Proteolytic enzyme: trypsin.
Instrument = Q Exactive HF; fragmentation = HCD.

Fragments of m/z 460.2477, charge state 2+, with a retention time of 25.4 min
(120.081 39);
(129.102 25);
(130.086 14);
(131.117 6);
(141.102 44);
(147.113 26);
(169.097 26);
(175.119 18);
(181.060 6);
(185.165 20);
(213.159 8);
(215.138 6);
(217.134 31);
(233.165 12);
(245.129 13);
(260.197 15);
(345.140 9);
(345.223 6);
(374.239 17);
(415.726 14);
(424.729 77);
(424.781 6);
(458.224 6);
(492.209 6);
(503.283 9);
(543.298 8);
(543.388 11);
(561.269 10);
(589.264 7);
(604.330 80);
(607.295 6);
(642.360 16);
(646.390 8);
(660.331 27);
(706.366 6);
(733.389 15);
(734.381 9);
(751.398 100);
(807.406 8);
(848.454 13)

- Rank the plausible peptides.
  APFTENLK [0.99]

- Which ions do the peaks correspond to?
  y1 (147.11), y2 (260.20), y3 (374.24), y4 (503.28), y5 (604.33), y6 (751.40), y7 (848.45), y7^2 (424.73), b2 (169.10), y1-18 (129.10), y1-17 (130.09), y6-18 (733.39), y7-18^2 (415.73), a2 (141.10), int. PF-28 (217.13), int. PF (245.13), int. TEN (345.14), int. TENL (458.22), int. FTEN (492.21), int. PFTEN (589.26), immonium F (120.08)

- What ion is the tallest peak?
  m/z 751.398 is due to y6, that is, the last 6 residues (FTENLK), charge 1+.

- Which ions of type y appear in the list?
  y1, y2, y3, y4, y5, y6 and y7.

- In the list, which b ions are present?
  b2.